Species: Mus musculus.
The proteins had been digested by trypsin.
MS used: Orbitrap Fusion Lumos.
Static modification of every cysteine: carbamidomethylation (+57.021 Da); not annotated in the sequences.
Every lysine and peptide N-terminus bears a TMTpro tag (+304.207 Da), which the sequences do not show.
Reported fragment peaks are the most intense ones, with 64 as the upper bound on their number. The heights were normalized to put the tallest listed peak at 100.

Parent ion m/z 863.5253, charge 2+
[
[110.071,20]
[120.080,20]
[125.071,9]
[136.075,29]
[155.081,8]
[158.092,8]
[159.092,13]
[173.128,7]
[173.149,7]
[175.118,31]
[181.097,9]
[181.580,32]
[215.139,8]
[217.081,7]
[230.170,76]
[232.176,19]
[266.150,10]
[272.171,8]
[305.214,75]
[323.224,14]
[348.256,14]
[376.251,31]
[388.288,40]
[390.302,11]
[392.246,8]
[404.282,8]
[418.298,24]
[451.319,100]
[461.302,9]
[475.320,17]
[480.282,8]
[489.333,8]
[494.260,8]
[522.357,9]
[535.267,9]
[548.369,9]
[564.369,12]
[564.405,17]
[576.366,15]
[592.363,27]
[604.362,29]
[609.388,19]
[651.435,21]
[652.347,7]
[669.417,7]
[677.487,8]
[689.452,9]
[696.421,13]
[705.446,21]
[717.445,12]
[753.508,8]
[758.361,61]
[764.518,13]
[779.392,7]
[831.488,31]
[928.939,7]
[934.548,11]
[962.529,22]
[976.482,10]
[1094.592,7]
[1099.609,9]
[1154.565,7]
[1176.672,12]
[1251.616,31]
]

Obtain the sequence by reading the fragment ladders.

Precursor at m/z 863.5253 and 2+, hence neutral mass 1725.036 Da.

y ions in order from the C-terminus, measured from water plus a proton (19.018):
y1 451.319: +432.301 = K(+304.21)
y2 564.405: +113.086 = L/I
y3 651.435: +87.030 = S
y4 764.518: +113.083 = L/I
From the last y ion up to MH+: 961.53 = residues not identified by this step

b ions read from the N-terminal end; the starting point is a proton (1.007):
b1 376.251: +375.244 = A with the terminal +304.21
b2 475.320: +99.069 = V
b3 604.362: +129.042 = E
b4 717.445: +113.083 = L/I
b5 831.488: +114.043 = N
b6 962.529: +131.041 = M

For the matched peptide, AVELNMISLK, the calculated mass is 1725.036 Da. The steps do not tell L from I, so the letters chosen there are not shown by the ladders.

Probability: 99%
Peak identities: 305.214 [cleaved tag], 348.256 [a1], 376.251 [b1], 451.319 [y1], 475.320 [b2], 564.405 [y2], 576.366 [a3], 604.362 [b3], 651.435 [y3], 689.452 [a4], 717.445 [b4], 764.518 [y4], 831.488 [b5], 962.529 [b6]
Another precursor seems to contribute: SSILLDVKPWDDETDM[+15.9949]AQLETCVR/4 at m/z 862.19, with 175.118 [y1], 535.267 [y4], 592.363 [b3], 705.446 [b4], 976.482 [y8]